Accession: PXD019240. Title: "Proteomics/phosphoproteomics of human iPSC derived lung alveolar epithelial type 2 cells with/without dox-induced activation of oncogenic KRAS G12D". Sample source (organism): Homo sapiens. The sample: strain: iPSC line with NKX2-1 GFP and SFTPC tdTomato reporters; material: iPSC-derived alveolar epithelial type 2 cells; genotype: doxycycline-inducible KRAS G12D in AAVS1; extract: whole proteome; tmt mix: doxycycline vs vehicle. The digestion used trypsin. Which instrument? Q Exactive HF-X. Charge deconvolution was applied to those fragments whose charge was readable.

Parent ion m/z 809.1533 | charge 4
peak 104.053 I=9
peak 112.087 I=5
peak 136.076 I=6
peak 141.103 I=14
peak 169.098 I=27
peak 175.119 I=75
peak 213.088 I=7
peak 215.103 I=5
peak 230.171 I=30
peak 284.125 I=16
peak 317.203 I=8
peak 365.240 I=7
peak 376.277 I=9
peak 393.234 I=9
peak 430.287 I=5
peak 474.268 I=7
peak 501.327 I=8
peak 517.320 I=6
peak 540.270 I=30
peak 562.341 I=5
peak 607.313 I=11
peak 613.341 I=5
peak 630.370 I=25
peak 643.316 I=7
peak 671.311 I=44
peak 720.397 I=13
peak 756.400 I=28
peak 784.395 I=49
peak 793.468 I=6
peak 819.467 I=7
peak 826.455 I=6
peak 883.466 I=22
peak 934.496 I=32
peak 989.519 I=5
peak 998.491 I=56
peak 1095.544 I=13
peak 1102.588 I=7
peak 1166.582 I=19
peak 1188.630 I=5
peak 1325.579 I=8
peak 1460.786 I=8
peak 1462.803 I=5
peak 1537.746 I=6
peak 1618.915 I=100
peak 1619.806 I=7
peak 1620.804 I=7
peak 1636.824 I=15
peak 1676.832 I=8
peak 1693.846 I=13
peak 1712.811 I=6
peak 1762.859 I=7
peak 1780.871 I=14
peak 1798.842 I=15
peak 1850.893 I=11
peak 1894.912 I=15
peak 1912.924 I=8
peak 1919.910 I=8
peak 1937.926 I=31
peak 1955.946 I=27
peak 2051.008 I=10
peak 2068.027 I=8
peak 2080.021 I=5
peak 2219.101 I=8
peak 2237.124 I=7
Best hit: [+229.1629]-YM[+15.9949]MIVDPAISSSGPAGSYRPYDEGLRR (very likely, 95%)
Mods: a TMT 6/10/11-plex tag on the N-terminus and oxidation on M2
Formula: C138[13C]4H222N37[15N]O44S2
Monoisotopic mass: 3232.5848 Da
Precursor mass error: -0.2 ppm
Cleavages seen: 14 of 26
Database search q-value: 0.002
Taxon: Homo sapiens
Measured neutral mass: 3232.584 Da
Order not fixed by the main ion series: I9-S11, P14-D22, G24-R26
Annotation: Imm-M = 104.053 | Imm-R-NH3 = 112.087 | Imm-Y = 136.076 | internal PA-CO = 141.103 | internal PA = 169.098 | y1 = 175.119 | internal DP = 213.088 | internal VD = 215.103 | cleaved tag = 230.171 | internal DPA = 284.125 | a1 = 365.240 | b1 = 393.234 | y4 = 501.327 | b2 = 540.270 | b3-CH4SO = 607.313 | y5-NH3 = 613.341 | y5 = 630.370 | a3 = 643.316 | b3 = 671.311 | b4-CH4SO = 720.397 | a4 = 756.400 | b4 = 784.395 | b5-CH4SO = 819.467 | b5 = 883.466 | b6-CH4SO = 934.496 | b6 = 998.491 | b7 = 1095.544 | b8-CH4SO = 1102.588 | b8 = 1166.582 | y14-NH3 = 1619.806 | y14-NH3 M+1 = 1620.804 | y14 = 1636.824 | b14-H2O = 1676.832 | y15 = 1693.846 | y16-H2O = 1762.859 | y16 = 1780.871 | y17-NH3 = 1850.893 | y18-NH3 = 1937.926 | y19-NH3 = 2051.008 | y19 = 2068.027 | y21-NH3 = 2219.101